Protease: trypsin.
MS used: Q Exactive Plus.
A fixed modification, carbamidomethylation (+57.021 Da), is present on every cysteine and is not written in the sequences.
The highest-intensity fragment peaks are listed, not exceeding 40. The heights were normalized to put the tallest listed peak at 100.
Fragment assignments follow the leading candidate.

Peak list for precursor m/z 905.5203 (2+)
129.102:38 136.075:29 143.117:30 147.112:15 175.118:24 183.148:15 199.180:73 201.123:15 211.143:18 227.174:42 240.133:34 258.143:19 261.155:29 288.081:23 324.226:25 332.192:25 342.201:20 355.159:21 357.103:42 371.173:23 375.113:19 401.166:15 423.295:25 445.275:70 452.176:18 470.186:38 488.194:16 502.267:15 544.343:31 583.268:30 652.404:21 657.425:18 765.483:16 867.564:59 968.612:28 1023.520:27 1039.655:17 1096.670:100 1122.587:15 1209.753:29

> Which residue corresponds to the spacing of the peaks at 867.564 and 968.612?
A residue mass of 101.048, that of threonine (T), matches the observed gap of 101.048.

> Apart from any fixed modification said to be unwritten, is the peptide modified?
No, none.

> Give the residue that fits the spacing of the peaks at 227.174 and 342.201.
The residue mass of aspartate (D) is 115.027, which matches the gap of 115.027.

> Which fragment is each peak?
y(1) = 147.112 | y(2) = 261.155 | y(3) = 332.192 | y(4) = 445.275 | y(5) = 544.343 | y(6) = 657.425 | y(8) = 867.564 | y(9) = 968.612 | y(10) = 1039.655 | y(11) = 1096.670 | y(12) = 1209.753 | b(2) = 227.174 | b(3) = 342.201 | y(1)-H2O = 129.102 | b(6)-H2O = 583.268 | a(2) = 199.180 | int(PL-CO) = 183.148 | int(SI) = 201.123 | int(PL) = 211.143 | int(GSI-H2O) = 240.133 | int(GSI) = 258.143 | int(DDG) = 288.081 | int(PLL) = 324.226 | int(DDGS) = 375.113 | int(LDDG) = 401.166 | int(PLLV) = 423.295

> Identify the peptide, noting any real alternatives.
  LLDDGSIGATPLLVLANK, 99%

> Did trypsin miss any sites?
Zero missed sites.

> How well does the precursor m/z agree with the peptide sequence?
Calculated m/z 905.5197 implies an error of +0.7 ppm.

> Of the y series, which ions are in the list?
y1, y2, y3, y4, y5, y6, y8, y9, y10, y11 and y12.

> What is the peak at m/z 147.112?
The ion y(1) gives the peak at m/z 147.112; it corresponds to the last residue (K), charge 1+.